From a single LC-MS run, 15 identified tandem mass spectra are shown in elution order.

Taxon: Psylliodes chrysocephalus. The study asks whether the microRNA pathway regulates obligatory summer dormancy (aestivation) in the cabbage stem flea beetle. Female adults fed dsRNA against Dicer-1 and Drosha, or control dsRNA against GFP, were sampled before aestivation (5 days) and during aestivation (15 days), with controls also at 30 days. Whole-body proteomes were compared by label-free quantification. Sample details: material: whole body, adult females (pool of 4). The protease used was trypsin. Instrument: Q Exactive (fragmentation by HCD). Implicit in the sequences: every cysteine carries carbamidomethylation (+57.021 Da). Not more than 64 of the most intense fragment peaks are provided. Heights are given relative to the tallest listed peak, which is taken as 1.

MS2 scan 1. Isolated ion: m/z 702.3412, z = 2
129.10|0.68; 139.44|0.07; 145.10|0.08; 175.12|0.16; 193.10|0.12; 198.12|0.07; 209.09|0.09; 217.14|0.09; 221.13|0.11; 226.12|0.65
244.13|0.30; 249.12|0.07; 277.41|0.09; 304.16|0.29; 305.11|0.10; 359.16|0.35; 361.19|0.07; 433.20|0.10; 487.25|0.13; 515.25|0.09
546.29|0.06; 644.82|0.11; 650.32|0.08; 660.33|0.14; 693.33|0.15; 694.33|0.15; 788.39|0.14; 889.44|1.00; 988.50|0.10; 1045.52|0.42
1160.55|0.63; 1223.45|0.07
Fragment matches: {"y1": 175.12, "b2-H2O": 226.12, "b2": 244.13, "y2": 304.16, "b3": 359.16, "y3": 433.20, "a5": 487.25, "b5": 515.25, "y4": 546.29, "y11++": 644.82, "y5": 660.33, "p-H2O++": 693.33, "y6": 788.39, "y7": 889.44, "y8": 988.50, "y9": 1045.52, "y10": 1160.55}
Matches:
  DKDGVTQNIEER, probability 0.99
Modifications: none | Intensity explained: 71% | Taxon: Psylliodes chrysocephalus

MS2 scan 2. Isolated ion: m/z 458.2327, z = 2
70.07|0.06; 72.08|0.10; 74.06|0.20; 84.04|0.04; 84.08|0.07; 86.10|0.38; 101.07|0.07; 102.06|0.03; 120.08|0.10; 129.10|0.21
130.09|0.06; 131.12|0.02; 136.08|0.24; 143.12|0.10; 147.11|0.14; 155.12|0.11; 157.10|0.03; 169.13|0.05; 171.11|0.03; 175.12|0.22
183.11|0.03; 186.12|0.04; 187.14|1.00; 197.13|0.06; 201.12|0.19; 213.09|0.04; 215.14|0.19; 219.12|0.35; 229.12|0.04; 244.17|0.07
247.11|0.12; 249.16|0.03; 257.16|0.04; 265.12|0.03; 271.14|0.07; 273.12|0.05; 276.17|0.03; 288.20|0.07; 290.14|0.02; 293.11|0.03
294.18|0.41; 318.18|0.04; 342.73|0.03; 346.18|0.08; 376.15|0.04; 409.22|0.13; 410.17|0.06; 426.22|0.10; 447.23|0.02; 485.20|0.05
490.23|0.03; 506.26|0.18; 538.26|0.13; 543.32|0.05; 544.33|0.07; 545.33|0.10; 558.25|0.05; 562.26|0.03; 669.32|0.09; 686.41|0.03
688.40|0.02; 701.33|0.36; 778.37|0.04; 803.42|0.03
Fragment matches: {"a1": 74.06, "immonium E-H2O": 84.04, "immonium L/I": 86.10, "immonium E": 102.06, "immonium F": 120.08, "immonium Y": 136.08, "y1": 175.12, "a2": 187.14, "b2-H2O": 197.13, "b2": 215.14, "int. YE-CO": 265.12, "int. YE": 293.11, "y3": 409.22, "y4": 538.26, "y5": 701.33}
Matches:
  TLYESFR, probability 0.95
Modifications: none | Intensity explained: 45% | Taxon: Psylliodes chrysocephalus

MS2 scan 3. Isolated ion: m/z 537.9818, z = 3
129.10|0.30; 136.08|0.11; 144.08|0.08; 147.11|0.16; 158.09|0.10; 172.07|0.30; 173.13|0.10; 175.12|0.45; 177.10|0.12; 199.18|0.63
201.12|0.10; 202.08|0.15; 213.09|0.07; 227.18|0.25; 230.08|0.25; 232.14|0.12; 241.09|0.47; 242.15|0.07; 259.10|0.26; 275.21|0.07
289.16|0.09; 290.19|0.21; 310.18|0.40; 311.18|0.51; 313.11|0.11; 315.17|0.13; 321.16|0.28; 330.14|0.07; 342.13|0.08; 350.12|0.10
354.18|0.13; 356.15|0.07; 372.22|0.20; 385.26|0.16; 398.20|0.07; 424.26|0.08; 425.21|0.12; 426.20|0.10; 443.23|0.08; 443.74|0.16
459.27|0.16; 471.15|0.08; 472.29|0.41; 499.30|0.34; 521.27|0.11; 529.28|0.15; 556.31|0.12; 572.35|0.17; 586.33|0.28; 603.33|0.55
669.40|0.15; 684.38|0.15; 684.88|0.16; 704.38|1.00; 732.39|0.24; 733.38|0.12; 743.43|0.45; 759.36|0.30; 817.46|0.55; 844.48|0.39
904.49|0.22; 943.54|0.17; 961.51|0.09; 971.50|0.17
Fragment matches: {"y1-H2O": 129.10, "y1": 147.11, "a2": 199.18, "b2": 227.18, "y2": 275.21, "int. SNL": 315.17, "int. QSN": 330.14, "int. PEE": 356.15, "y6++": 372.22, "b4-H2O": 424.26, "int. IQSN": 443.23, "b5": 556.31, "b6": 669.40, "y12-H2O++": 684.38, "y12-NH3++": 684.88, "y6": 743.43, "y7": 844.48, "y8": 943.54}
Matches:
  IIQSNLVTPEEIKK, probability 0.99
Modifications: none | Intensity explained: 26% | Taxon: Psylliodes chrysocephalus
Probably co-isolated: NGSLTMSPLR (2+), giving b2 172.07, y1 175.12, b3 259.10, y3 385.26, y4 472.29, y5 603.33, y6 704.38, y7 817.46, y8 904.49

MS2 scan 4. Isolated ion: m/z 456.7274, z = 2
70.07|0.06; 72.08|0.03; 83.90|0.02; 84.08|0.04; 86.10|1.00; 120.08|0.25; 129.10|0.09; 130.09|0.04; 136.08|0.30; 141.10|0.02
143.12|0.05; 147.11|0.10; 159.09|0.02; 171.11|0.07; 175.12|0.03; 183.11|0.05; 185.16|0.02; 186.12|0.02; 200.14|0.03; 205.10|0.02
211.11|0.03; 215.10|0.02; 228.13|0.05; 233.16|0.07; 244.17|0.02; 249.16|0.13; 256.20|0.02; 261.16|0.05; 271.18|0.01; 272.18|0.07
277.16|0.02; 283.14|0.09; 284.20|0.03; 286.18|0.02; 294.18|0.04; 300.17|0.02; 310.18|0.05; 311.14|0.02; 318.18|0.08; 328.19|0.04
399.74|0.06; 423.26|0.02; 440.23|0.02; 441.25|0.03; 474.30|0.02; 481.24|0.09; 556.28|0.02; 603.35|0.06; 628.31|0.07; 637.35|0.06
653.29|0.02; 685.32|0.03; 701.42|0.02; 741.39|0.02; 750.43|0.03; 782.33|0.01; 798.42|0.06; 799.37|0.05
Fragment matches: {"immonium K-NH3": 84.08, "immonium L/I": 86.10, "immonium F": 120.08, "y1-H2O": 129.10, "y1-NH3": 130.09, "y1": 147.11, "a2": 200.14, "b2-NH3": 211.11, "b2": 228.13, "y2-NH3": 277.16, "y2": 294.18, "y3": 441.25, "y4": 556.28, "y5": 685.32, "y6-NH3": 782.33, "y6": 799.37}
Matches:
  LNEDFFK, probability 0.99
Modifications: none | Intensity explained: 48% | Taxon: Psylliodes chrysocephalus

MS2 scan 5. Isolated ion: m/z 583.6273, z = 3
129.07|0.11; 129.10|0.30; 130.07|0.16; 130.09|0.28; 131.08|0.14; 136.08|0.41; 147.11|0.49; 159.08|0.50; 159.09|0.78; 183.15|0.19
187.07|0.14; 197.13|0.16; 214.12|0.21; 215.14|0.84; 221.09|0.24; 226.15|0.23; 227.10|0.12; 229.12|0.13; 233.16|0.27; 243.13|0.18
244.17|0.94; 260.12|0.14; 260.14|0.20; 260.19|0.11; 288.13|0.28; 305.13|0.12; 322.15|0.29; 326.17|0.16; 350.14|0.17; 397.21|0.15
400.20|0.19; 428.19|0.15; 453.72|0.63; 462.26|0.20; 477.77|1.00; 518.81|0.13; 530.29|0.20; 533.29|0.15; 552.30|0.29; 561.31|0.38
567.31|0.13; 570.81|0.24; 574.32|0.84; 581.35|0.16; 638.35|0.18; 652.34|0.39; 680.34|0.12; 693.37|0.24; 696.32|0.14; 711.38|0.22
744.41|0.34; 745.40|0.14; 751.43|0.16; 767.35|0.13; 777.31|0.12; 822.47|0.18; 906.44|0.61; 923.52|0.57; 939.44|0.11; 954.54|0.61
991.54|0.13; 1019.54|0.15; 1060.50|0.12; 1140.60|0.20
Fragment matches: {"y1-H2O": 129.10, "y1-NH3": 130.09, "a2": 131.08, "immonium Y": 136.08, "y1": 147.11, "b2": 159.08, "immonium W": 159.09, "y2-H2O": 226.15, "y2": 244.17, "b3": 260.12, "int. YGE": 350.14, "int. GEPI": 397.21, "b4-H2O": 428.19, "y8++": 477.77, "y9-H2O++": 533.29, "y10++": 570.81, "y11++": 652.34, "int. PIYHTV": 711.38, "y6": 744.41, "b7-H2O": 777.31, "y8": 954.54, "y10": 1140.60}
Matches:
  TGTWYGEPIYHTVPK, probability 0.99
Modifications: none | Intensity explained: 44% | Taxon: Psylliodes chrysocephalus

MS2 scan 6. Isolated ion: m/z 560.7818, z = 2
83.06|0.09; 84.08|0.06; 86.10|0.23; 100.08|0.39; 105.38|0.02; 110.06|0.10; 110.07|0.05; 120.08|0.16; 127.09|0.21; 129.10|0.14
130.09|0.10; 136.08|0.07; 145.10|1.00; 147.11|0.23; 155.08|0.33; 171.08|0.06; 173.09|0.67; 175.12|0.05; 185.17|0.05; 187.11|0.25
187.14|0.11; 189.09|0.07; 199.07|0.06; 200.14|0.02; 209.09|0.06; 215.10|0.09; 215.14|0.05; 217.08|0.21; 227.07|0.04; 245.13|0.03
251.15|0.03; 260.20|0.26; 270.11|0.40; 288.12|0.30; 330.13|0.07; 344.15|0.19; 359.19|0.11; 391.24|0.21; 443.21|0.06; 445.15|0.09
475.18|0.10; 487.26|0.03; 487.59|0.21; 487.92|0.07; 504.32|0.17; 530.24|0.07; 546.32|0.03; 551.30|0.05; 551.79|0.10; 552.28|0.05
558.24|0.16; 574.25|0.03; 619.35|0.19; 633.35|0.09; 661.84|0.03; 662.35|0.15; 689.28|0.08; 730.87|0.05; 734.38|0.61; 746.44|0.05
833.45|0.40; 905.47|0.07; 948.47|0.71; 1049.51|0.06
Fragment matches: {"immonium K-NH3": 84.08, "immonium L/I": 86.10, "y1-H2O": 129.10, "y1-NH3": 130.09, "a2": 145.10, "y1": 147.11, "b2-H2O": 155.08, "b2": 173.09, "int. DV-CO": 187.11, "int. TD-CO": 189.09, "int. TD-H2O": 199.07, "int. DV": 215.10, "int. TD": 217.08, "int. LM": 245.13, "y2": 260.20, "b3-H2O": 270.11, "b3": 288.12, "int. DVD": 330.13, "int. DDL": 344.15, "y3": 391.24, "int. VDDL": 443.21, "int. DVDD": 445.15, "y4": 504.32, "y5": 619.35, "y6": 734.38, "y7": 833.45, "y8": 948.47}
Matches:
  ATDVDDLMLK, probability 0.99
Modifications: none | Intensity explained: 70% | Taxon: Psylliodes chrysocephalus

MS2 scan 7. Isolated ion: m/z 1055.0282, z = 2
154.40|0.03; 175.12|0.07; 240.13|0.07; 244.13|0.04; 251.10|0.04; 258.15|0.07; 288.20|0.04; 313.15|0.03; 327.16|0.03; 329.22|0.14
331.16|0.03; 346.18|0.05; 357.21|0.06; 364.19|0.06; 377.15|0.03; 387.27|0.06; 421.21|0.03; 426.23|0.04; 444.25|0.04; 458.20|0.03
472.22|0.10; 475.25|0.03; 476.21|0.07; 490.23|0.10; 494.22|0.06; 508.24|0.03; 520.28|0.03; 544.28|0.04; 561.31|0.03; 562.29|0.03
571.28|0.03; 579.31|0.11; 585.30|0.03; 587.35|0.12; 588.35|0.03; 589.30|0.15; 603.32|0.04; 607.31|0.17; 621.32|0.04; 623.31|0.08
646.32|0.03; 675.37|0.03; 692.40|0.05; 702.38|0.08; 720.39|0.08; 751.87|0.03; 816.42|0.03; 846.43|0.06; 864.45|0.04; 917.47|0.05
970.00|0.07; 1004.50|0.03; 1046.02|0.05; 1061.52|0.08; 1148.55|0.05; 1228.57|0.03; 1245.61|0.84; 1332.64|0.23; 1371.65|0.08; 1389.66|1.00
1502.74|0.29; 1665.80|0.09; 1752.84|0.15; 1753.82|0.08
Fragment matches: {"y1": 175.12, "b3-H2O": 240.13, "int. SGV": 244.13, "int. SY": 251.10, "b3": 258.15, "y2": 288.20, "a4": 329.22, "int. SGVS": 331.16, "int. SYI-H2O": 346.18, "b4": 357.21, "int. SYI": 364.19, "y3": 387.27, "b5-H2O": 426.23, "b5": 444.25, "a6": 579.31, "y5": 587.35, "b6-H2O": 589.30, "b6": 607.31, "y12++": 623.31, "a7": 692.40, "y6": 702.38, "b7": 720.39, "y15++": 751.87, "y7": 816.42, "b9-H2O": 846.43, "b9": 864.45, "y8": 917.47, "y9": 1004.50, "p-H2O++": 1046.02, "y10": 1061.52, "y11": 1148.55, "y12-NH3": 1228.57, "y12": 1245.61, "y13": 1332.64, "y14-H2O": 1371.65, "y14": 1389.66, "y15": 1502.74, "y16": 1665.80, "y17": 1752.84}
Matches:
  LSGVSYIGSPSGSTNDAEVIR, probability 0.99
Modifications: none | Intensity explained: 81% | Taxon: Psylliodes chrysocephalus

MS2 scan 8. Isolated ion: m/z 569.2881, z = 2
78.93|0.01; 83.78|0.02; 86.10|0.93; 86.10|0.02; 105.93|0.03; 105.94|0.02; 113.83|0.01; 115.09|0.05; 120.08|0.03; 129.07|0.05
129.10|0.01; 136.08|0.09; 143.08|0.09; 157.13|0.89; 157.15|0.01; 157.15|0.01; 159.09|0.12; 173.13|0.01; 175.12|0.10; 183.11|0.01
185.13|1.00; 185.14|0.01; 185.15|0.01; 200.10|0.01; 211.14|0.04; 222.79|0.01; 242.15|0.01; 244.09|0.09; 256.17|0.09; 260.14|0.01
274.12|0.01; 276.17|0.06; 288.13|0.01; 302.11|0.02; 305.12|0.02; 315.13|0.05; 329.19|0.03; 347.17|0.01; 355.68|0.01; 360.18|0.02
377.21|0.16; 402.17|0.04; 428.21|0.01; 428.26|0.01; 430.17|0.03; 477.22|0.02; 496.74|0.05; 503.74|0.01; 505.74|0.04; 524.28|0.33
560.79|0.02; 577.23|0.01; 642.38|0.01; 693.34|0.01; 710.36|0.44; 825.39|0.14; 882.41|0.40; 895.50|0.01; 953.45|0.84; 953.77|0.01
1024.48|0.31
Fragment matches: {"immonium L/I": 86.10, "int. AA-CO": 115.09, "immonium F": 120.08, "int. AG": 129.07, "int. AA": 143.08, "a2": 157.13, "immonium W": 159.09, "y1": 175.12, "b2": 185.13, "int. AAG": 200.10, "int. AGD": 244.09, "b3": 256.17, "int. DW-CO": 274.12, "y2": 276.17, "int. DW": 302.11, "int. AAGD": 315.13, "y5-NH3++": 347.17, "y5++": 355.68, "y3-NH3": 360.18, "y3": 377.21, "b5": 428.21, "int. AGDW": 430.17, "y8++": 477.22, "y9-H2O++": 503.74, "y4": 524.28, "y5-NH3": 693.34, "y5": 710.36, "y6": 825.39, "y7": 882.41, "y8": 953.45, "y9": 1024.48}
Matches:
  LAAGDWFTTR, probability 0.99
Modifications: none | Intensity explained: 91% | Taxon: Psylliodes chrysocephalus

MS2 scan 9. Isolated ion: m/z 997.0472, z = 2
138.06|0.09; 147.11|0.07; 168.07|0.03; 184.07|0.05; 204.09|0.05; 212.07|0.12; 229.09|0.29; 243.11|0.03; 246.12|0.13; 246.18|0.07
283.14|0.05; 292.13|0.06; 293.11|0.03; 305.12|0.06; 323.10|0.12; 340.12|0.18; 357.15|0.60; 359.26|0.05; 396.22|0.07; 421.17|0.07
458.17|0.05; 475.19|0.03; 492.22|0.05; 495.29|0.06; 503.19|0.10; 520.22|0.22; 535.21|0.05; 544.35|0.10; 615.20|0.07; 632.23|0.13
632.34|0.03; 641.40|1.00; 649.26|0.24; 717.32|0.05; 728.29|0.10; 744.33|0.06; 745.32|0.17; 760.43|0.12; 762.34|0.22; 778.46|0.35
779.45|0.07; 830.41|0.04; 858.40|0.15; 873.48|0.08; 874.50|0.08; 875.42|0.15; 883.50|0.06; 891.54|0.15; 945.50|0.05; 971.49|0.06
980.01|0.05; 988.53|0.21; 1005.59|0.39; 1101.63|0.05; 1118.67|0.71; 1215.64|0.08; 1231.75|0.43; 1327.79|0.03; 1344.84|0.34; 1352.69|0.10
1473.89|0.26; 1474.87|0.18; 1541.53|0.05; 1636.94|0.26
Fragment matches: {"y1": 147.11, "b2-NH3": 212.07, "b2": 229.09, "int. NQ": 243.11, "y2": 246.18, "int. PGQ": 283.14, "int. QY": 292.13, "int. YE": 293.11, "b3-NH3": 340.12, "b3": 357.15, "y3": 359.26, "int. PGQI": 396.22, "int. QYE": 421.17, "a4": 492.22, "int. PGQIV": 495.29, "b4-NH3": 503.19, "b4": 520.22, "int. NQYE": 535.21, "y5": 544.35, "b5-NH3": 632.23, "y6": 641.40, "b5": 649.26, "b6-H2O": 744.33, "b6-NH3": 745.32, "b6": 762.34, "y7": 778.46, "b7-NH3": 858.40, "y15-NH3++": 874.50, "b7": 875.42, "y8": 891.54, "p-NH3++": 988.53, "y9": 1005.59, "y10": 1118.67, "b10": 1215.64, "y11": 1231.75, "y12": 1344.84, "b11": 1352.69, "y13": 1473.89, "y14": 1636.94}
Matches:
  NNQYELILNIHPGQIVK, probability 0.99
Modifications: none | Intensity explained: 82% | Taxon: Psylliodes chrysocephalus

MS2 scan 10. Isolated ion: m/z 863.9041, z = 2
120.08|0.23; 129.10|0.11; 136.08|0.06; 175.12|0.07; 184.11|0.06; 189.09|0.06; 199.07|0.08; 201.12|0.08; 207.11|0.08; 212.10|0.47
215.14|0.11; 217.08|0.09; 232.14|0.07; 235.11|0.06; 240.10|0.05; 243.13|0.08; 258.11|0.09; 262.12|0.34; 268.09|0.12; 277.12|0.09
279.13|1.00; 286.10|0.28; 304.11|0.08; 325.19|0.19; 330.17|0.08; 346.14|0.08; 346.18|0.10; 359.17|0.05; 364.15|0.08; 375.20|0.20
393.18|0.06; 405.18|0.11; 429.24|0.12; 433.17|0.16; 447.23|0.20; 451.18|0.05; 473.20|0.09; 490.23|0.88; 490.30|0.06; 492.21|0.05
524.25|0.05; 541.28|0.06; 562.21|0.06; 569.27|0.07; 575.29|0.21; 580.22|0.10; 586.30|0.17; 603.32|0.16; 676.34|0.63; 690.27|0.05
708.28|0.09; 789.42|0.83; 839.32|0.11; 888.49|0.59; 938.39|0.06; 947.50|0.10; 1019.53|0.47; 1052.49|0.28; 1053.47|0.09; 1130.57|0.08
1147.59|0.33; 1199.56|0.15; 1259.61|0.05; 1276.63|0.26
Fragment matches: {"immonium F": 120.08, "y1": 175.12, "a2": 189.09, "b2-H2O": 199.07, "int. SF-CO": 207.11, "int. LT": 215.14, "b2": 217.08, "y2": 232.14, "int. SF": 235.11, "int. EQ-H2O": 240.10, "int. EQ": 258.11, "int. FE": 277.12, "b3-H2O": 286.10, "b3": 304.11, "int. SFE-H2O": 346.14, "y3": 346.18, "int. QMV": 359.17, "int. SFE": 364.15, "int. FEQ": 405.18, "b4-H2O": 433.17, "y4": 447.23, "b4": 451.18, "int. SFEQ": 492.21, "b5-H2O": 562.21, "y5": 575.29, "b5": 580.22, "y6": 676.34, "b6-H2O": 690.27, "b6": 708.28, "y7": 789.42, "b7": 839.32, "y8": 888.49, "b8": 938.39, "y9": 1019.53, "y10-NH3": 1130.57, "y10": 1147.59, "y11-NH3": 1259.61, "y11": 1276.63}
Matches:
  DTSFEQMVLTQTNGR, probability 0.99
Modifications: none | Intensity explained: 55% | Taxon: Psylliodes chrysocephalus

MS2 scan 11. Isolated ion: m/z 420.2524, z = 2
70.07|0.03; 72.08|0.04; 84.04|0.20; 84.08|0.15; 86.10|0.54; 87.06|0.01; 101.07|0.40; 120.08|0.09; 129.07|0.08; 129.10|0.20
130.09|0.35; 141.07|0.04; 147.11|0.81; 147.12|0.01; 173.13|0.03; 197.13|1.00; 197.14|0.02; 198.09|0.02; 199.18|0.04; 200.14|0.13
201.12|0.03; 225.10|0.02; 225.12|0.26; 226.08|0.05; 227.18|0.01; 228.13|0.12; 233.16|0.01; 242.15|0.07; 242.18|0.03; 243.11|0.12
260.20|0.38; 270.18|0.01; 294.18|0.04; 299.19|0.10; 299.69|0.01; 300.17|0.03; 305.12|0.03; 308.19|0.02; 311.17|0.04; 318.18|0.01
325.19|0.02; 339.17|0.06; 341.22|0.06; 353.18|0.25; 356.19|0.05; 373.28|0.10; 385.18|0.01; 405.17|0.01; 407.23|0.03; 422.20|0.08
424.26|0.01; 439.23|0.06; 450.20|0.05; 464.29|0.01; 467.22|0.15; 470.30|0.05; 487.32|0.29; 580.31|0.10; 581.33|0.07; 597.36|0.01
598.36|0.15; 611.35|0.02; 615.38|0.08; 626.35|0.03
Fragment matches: {"a1": 84.04, "immonium K-NH3": 84.08, "immonium L/I": 86.10, "immonium N": 87.06, "immonium Q": 101.07, "y1-H2O": 129.10, "y1-NH3": 130.09, "y1": 147.11, "a2": 197.13, "int. LI-CO": 199.18, "int. NL-CO": 200.14, "b2": 225.12, "int. LI": 227.18, "int. NL": 228.13, "int. LQ": 242.15, "y2-H2O": 242.18, "int. QN": 243.11, "y2": 260.20, "y5++": 308.19, "a3": 325.19, "int. NLI": 341.22, "b3": 353.18, "int. LQN": 356.19, "y3": 373.28, "a4": 439.23, "b4-NH3": 450.20, "b4": 467.22, "y4-NH3": 470.30, "y4": 487.32, "b5": 580.31, "y5-NH3": 598.36, "y5": 615.38}
Matches:
  (pyro)-QLQNLIK, probability 0.99
Modifications: cyclisation to pyroglutamate on the N-terminus | Intensity explained: 85%

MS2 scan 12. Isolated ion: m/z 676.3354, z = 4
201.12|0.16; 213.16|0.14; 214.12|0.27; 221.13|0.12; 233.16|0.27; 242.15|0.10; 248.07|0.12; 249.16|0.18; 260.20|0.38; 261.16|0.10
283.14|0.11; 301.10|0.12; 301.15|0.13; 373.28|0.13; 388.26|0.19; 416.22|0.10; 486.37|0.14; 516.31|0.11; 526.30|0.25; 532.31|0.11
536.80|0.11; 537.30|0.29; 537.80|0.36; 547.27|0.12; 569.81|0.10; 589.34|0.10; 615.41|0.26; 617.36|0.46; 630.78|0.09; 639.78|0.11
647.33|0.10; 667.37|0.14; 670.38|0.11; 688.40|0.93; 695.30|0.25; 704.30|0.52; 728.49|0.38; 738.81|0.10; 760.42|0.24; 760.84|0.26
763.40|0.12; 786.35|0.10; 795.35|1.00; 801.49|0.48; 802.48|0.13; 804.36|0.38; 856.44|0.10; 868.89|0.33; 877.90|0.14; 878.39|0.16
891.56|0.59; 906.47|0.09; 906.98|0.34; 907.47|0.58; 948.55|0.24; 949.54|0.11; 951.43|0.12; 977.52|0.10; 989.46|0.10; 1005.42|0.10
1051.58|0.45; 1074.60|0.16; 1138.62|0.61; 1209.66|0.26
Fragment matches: {"int. LS": 201.12, "int. FL-CO": 233.16, "b2": 242.15, "y2": 260.20, "int. FL": 261.16, "int. ATQ-H2O": 283.14, "int. ATQ": 301.15, "y4": 388.26, "y5": 516.31, "y6": 617.36, "b12-H2O++": 630.78, "b12++": 639.78, "y7-H2O": 670.38, "y7": 688.40, "b13-H2O++": 695.30, "b13++": 704.30, "b14++": 760.84, "b15-H2O++": 795.35, "y8": 801.49, "b15++": 804.36, "b16-H2O++": 868.89, "b16++": 877.90, "b16++ 13C": 878.39, "y17++": 906.98, "y17++ 13C": 907.47, "y9": 948.55, "b17++": 951.43, "b9": 989.46}
Matches:
  LQDGAHHMVDSSELSFFLATQGAIK, probability 0.99
Modifications: none | Intensity explained: 54% | Taxon: Psylliodes chrysocephalus

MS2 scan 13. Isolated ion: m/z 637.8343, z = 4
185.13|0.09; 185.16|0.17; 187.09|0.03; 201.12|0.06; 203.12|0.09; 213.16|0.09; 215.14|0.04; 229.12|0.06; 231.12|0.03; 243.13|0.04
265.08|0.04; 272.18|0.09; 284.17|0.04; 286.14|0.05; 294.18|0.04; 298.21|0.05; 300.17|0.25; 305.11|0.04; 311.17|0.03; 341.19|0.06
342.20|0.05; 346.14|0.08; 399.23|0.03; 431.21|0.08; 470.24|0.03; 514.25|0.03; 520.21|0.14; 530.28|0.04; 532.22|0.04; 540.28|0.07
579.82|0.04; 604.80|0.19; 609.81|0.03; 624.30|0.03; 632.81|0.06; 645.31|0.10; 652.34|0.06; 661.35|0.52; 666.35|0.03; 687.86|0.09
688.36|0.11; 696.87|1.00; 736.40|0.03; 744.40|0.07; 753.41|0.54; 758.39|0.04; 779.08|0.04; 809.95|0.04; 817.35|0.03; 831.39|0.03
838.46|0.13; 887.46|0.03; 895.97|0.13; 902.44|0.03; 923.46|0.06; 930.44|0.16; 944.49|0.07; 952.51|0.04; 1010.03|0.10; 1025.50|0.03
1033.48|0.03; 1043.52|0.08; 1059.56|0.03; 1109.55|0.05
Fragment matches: {"int. LA": 185.13, "int. DI-CO": 201.12, "int. MV-CO": 203.12, "int. LE-CO": 215.14, "int. DI": 229.12, "int. MV": 231.12, "int. LE": 243.13, "a2": 272.18, "y2": 284.17, "int. IDG": 286.14, "int. LLA": 298.21, "b2": 300.17, "y3": 341.19, "int. MVD": 346.14, "int. IDGL": 399.23, "b3": 431.21, "b4": 530.28, "int. WMVD": 532.22, "y10++": 540.28, "y11++": 604.80, "b5": 645.31, "y12-H2O++": 652.34, "y12++": 661.35, "y13-H2O++": 687.86, "y13-H2O++ 13C": 688.36, "y13++": 696.87, "y14-H2O++": 744.40, "y14++": 753.41, "b6": 758.39, "y15++": 809.95, "y16++": 838.46, "y17-NH3++": 887.46, "y17++": 895.97, "a8": 902.44, "y9": 923.46, "b8": 930.44, "y18++": 952.51, "y19++": 1010.03, "b9-H2O": 1025.50, "b9": 1043.52, "y20++": 1059.56}
Matches:
  IWMVDIDGLLALERPEGGLEGHK, probability 0.99
Modifications: none | Intensity explained: 81% | Taxon: Psylliodes chrysocephalus

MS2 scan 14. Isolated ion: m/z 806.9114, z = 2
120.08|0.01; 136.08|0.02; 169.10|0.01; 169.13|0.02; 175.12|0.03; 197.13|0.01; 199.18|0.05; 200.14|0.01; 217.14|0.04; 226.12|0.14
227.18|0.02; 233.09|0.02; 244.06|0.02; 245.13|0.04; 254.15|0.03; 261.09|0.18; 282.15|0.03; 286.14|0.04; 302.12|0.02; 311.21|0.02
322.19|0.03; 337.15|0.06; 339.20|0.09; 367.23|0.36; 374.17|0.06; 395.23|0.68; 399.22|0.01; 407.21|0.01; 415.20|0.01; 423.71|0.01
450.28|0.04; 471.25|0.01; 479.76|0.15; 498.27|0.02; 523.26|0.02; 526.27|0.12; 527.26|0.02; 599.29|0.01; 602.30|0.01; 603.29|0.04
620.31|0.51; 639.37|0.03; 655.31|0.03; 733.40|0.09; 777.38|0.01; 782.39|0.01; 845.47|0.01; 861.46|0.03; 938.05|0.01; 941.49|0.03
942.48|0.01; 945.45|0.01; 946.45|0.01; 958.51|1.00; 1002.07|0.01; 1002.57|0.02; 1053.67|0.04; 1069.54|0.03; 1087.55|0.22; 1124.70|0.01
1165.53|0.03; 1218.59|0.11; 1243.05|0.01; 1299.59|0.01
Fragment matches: {"immonium F": 120.08, "y1": 175.12, "int. II-CO": 199.18, "int. IM-CO": 217.14, "int. PQ": 226.12, "int. II": 227.18, "int. ME-CO": 233.09, "int. IM": 245.13, "a3": 254.15, "int. ME": 261.09, "b3": 282.15, "y2": 322.19, "int. PQL": 339.20, "a4": 367.23, "int. IME": 374.17, "b4": 395.23, "y8-NH3++": 471.25, "y8++": 479.76, "a5": 498.27, "y4": 523.26, "b5": 526.27, "y5-H2O": 602.30, "y5-NH3": 603.29, "y5": 620.31, "b6": 655.31, "y6": 733.40, "y7": 861.46, "y8-NH3": 941.49, "y8": 958.51, "y9-H2O": 1069.54, "y9": 1087.55, "y10": 1218.59}
Matches:
  (pyro)-QGIIMEPQLPSNFR, probability 0.99
Modifications: cyclisation to pyroglutamate on the N-terminus | Intensity explained: 88% | Taxon: Psylliodes chrysocephalus

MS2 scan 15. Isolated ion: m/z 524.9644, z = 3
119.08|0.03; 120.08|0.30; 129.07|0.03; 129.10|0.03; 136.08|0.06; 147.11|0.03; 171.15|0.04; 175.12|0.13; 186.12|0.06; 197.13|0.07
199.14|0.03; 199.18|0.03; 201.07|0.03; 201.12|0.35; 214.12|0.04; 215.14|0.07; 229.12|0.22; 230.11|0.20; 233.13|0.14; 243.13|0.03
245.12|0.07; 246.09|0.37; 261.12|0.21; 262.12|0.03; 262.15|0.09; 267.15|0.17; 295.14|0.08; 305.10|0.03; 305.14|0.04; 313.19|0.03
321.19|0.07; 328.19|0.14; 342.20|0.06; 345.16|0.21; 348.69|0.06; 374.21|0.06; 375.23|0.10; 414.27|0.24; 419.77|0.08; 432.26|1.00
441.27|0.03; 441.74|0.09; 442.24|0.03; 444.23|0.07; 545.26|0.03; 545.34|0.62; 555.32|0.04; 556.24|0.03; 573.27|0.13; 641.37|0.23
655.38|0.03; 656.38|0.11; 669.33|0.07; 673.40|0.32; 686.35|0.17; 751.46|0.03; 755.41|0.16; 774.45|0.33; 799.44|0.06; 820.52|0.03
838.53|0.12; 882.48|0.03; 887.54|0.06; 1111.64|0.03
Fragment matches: {"int. VV-CO": 171.15, "y1": 175.12, "int. NV-CO": 186.12, "int. LT-H2O": 197.13, "int. VV": 199.14, "int. LS": 201.12, "int. NV": 214.12, "int. LT": 215.14, "int. VE": 229.12, "int. TQ": 230.11, "int. EL": 243.13, "y2-NH3": 245.12, "b2": 246.09, "y2": 262.15, "int. NVV": 313.19, "y6-H2O++": 328.19, "int. VEL": 342.20, "b3": 345.16, "y3": 375.23, "y4": 432.26, "int. VVEL": 441.27, "b4": 444.23, "y5": 545.34, "b5-NH3": 556.24, "b5": 573.27, "y6-H2O": 655.38, "y6-NH3": 656.38, "b6-NH3": 669.33, "y6": 673.40, "b6": 686.35, "y7": 774.45, "b7": 799.44, "b8-H2O": 882.48, "y8": 887.54, "y10-H2O": 1111.64}
Matches:
  MNVVELLTQLGLSR, probability 0.99
Modifications: none | Intensity explained: 68% | Taxon: Psylliodes chrysocephalus